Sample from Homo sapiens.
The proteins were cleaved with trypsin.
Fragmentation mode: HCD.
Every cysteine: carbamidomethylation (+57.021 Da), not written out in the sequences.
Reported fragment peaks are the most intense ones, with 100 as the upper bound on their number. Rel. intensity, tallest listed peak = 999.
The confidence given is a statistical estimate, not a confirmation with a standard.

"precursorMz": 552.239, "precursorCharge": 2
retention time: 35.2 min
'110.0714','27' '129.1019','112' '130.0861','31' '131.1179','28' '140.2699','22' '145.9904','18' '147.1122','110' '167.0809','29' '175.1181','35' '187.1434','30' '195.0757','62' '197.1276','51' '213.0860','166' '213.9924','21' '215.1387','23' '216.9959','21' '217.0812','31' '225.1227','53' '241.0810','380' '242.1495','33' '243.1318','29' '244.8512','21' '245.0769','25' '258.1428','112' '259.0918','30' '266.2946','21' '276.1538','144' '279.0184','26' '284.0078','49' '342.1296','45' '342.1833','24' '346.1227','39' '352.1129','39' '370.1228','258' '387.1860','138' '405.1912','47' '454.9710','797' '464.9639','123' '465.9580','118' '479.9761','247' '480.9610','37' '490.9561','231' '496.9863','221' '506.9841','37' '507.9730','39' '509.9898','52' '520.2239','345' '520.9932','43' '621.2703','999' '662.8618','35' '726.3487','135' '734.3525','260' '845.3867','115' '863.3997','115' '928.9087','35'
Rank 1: [-17.0265]-QEELTDEEK (prob. 99%)
Mods: cyclisation to pyroglutamate on the N-terminus
Chemical formula: C45H70N10O22
Calculated mass: 1102.4666 Da
Intensity explained: 59%
Backbone bonds with an ion: 7 of 8
Source protein: Rabphilin-3A (RPH3A, Q9Y2J0)
Position in protein: 47-55
Protein's organism: Homo sapiens
Order not shown by the fragments: Q1-E2
What each peak is: 129.1019 is y1-H2O; 130.0861 is y1-NH3; 147.1122 is y1; 187.1434 is LT-CO internal; 197.1276 is LT-H2O internal; 213.0860 is a2; 215.1387 is LT internal; 217.0812 is TD internal; 225.1227 is EL-H2O internal; 241.0810 is b2; 243.1318 is EL internal; 245.0769 is DE internal; 258.1428 is y2-H2O; 259.0918 is EE internal; 276.1538 is y2; 342.1296 is a3; 346.1227 is TDE internal; 352.1129 is b3-H2O; 370.1228 is b3; 387.1860 is y3-H2O; 405.1912 is y3; 520.2239 is y4; 621.2703 is y5; 734.3525 is y6; 845.3867 is y7-H2O; 863.3997 is y7